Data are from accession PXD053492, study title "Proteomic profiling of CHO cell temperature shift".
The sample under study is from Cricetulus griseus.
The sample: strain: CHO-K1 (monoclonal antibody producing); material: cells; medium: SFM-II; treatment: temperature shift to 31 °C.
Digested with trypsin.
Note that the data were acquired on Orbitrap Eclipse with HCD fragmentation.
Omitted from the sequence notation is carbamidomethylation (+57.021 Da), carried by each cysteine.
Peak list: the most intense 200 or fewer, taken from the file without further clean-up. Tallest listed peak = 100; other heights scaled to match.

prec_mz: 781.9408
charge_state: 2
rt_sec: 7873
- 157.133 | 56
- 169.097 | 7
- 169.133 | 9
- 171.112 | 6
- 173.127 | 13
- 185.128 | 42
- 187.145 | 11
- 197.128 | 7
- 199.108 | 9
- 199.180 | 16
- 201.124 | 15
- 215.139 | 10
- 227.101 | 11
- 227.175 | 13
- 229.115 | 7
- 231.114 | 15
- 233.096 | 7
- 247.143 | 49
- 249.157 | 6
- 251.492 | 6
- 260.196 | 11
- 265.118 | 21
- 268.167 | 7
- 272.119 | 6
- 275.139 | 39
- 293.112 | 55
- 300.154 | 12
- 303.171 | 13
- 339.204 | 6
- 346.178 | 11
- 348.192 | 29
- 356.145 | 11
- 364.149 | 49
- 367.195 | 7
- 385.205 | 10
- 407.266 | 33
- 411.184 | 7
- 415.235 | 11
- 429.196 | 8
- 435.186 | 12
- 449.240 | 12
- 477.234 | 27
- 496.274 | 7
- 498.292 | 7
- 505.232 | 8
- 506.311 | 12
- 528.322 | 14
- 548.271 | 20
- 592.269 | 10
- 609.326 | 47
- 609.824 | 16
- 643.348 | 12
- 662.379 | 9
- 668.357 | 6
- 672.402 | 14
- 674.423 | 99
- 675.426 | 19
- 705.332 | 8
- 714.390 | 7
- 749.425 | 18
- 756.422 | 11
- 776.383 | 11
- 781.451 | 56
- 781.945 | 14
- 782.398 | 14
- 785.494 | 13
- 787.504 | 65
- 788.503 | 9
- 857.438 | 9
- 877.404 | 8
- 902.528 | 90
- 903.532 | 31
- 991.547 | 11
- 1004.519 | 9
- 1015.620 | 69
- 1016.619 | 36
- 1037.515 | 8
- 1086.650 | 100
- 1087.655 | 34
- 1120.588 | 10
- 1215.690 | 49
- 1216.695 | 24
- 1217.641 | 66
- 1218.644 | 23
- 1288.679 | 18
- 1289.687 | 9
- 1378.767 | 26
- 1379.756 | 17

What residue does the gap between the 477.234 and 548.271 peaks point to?
That is a gap of 71.037, so it matches alanine (A) (residue mass 71.037).

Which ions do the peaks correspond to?
y2+ +LK (260.196), y3+ +F (407.266), y6+ +PAV (674.423), y7+ +L (787.504), y8+ +D (902.528), y9+ +L (1015.620), y10+ +A (1086.650), y11+ +E (1215.690), y12+ +Y (1378.767), b2+ +AL (185.128), b3+ +Y (348.192), b4+ +E (477.234), b5+ +A (548.271), b7+ +LD (776.383), b6-H2O+ (643.348), a2+ (157.133), a4+ (449.240), precursor++ (781.945), PA internal (169.097), AV internal (171.112), VF internal (247.143), YE-CO internal (265.118), PAV internal (268.167), YE internal (293.112), ALD internal (300.154), YEA internal (364.149), PAVF internal (415.235), EALD internal (429.196), y6+ isotope (675.426), y7+ isotope (788.503), y8+ isotope (903.532), y9+ isotope (1016.619), y10+ isotope (1087.655), y11+ isotope (1216.695)

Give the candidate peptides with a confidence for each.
{"ALYEALDLPAVFLK": "99%"}

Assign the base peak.
m/z 1086.650 is identified as y10+, representing the last 10 residues (ALDLPAVFLK), charge 1+.

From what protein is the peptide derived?
Farnesyl pyrophosphate synthase (Fdps, A0A9J7HAE3), residues 370 to 383 (not unique: other genes encoding it, 1).